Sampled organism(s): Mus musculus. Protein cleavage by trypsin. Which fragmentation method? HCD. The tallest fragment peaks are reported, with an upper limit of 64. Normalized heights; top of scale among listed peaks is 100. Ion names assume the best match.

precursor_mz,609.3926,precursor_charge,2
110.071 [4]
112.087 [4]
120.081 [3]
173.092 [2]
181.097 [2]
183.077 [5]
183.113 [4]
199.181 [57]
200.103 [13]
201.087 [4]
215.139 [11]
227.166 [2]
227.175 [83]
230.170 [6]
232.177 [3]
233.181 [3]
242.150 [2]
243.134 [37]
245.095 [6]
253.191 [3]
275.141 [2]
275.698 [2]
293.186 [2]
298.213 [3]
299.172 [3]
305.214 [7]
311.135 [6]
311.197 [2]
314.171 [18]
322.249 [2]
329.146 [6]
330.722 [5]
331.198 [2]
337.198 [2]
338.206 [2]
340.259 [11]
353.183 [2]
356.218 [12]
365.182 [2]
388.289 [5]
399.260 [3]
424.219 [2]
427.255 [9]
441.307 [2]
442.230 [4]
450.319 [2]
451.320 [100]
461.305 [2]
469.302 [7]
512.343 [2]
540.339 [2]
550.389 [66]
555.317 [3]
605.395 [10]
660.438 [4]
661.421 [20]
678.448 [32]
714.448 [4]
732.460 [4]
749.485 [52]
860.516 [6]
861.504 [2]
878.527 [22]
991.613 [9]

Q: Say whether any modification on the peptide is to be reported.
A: Yes, modified as follows: a TMTpro tag on K8.

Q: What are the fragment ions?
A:
  451.32 y1 +K(tmtpro)
  550.39 y2 +V
  678.45 y3 +Q
  749.49 y4 +A
  878.53 y5 +E
  991.61 y6 +L
  227.18 b2 +LL
  340.26 b3 +L
  469.30 b4 +E
  540.34 b5 +A
  660.44 y3-H2O
  661.42 y3-NH3
  732.46 y4-NH3
  860.52 y5-H2O
  861.50 y5-NH3
  322.25 b3-H2O
  199.18 a2
  441.31 a4
  512.34 a5
  173.09 int EA-CO
  183.08 int EA-H2O
  200.10 int AQ
  201.09 int EA
  215.14 int LE-CO
  243.13 int LE
  299.17 int AQV
  311.14 int EAQ-H2O
  314.17 int LEA
  329.15 int EAQ
  338.21 int LLE-H2O
  356.22 int LLE
  427.26 int LLEA
  442.23 int LEAQ
  305.21 whole tag

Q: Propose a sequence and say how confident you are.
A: LLLEAQVK(tmtpro)
Estimated probability: 0.99

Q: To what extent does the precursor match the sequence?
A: The calculated m/z equals 609.3931; accordingly, the error equals -0.8 ppm.